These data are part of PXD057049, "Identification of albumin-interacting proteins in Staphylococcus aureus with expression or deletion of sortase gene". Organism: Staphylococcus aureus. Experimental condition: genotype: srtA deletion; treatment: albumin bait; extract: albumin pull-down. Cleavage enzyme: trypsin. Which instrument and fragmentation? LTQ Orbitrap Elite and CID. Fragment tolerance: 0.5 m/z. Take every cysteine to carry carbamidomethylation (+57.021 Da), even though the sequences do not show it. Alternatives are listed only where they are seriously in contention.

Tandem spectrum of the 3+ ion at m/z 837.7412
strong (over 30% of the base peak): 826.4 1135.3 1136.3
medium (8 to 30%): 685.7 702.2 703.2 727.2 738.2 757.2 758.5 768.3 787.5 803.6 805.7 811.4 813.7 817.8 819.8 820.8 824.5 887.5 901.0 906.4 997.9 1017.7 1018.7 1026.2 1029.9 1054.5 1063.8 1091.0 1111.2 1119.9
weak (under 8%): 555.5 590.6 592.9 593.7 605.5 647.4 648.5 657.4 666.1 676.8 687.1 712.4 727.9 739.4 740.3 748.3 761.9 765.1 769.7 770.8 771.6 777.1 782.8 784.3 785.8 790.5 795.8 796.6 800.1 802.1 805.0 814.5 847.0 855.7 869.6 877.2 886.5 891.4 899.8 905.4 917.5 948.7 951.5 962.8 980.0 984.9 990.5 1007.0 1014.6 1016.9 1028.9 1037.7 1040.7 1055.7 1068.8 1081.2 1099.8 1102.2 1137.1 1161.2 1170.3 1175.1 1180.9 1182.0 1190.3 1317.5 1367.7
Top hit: none found